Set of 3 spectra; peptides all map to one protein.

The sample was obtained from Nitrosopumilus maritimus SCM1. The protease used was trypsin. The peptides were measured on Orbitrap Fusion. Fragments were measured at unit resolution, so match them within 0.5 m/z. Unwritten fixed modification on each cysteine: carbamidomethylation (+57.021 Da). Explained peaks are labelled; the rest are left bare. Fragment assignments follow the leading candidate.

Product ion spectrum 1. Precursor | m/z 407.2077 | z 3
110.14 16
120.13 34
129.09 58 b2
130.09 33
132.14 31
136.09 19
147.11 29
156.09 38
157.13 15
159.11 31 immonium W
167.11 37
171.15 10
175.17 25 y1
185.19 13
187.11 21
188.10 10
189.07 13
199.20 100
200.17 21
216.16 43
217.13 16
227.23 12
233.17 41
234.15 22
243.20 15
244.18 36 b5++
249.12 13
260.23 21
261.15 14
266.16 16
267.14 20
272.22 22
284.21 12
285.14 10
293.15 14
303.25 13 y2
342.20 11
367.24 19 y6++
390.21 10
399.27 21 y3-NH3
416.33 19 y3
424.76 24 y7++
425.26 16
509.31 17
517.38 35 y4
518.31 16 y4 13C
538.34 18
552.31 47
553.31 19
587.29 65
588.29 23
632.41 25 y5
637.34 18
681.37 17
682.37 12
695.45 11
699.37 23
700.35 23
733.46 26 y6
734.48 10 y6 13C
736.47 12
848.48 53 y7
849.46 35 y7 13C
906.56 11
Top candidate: GAGWDTDTIKR, secure, 99%

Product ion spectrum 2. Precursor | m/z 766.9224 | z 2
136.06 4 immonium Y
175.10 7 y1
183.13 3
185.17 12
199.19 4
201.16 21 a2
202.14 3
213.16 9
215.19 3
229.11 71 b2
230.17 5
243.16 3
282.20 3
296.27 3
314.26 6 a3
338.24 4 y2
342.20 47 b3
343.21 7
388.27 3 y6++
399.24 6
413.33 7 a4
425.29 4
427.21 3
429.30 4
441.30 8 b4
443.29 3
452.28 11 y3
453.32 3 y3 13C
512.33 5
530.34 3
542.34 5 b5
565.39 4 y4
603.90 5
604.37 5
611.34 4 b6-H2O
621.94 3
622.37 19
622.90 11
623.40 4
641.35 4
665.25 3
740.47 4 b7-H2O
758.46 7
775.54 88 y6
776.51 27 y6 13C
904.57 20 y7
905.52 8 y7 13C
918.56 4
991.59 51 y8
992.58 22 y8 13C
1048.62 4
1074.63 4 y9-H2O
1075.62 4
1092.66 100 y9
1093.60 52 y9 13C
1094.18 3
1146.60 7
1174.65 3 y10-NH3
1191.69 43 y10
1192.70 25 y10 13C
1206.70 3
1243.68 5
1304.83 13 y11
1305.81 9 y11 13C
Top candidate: VEIVTSEPLINYR, secure, 99%

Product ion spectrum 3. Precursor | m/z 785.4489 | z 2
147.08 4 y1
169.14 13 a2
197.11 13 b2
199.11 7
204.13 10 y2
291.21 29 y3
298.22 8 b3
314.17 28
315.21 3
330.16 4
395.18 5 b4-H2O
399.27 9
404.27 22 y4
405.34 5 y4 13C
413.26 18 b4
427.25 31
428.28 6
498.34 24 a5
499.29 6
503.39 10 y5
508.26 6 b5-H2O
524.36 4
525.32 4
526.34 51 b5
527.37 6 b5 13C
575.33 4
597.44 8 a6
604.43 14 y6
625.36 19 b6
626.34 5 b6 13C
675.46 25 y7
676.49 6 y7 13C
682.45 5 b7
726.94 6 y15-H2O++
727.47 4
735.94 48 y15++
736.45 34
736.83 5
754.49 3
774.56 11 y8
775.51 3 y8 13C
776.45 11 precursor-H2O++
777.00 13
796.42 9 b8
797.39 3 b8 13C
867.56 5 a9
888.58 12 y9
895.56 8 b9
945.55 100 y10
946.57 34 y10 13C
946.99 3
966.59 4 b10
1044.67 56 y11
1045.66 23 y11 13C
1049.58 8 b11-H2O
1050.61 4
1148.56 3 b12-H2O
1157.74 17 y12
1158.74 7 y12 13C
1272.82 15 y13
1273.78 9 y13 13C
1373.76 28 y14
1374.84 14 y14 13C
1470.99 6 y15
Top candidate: VPTDLVGNVATVLSGK, secure, 99%

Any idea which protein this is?
Elongation factor 2 (fusA, A9A4F5).

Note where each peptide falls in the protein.
VEIVTSEPLINYR (453-465), GAGWDTDTIKR (521-531), VPTDLVGNVATVLSGK (631-646).

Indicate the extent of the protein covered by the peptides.
40 of its 730 residues (5%).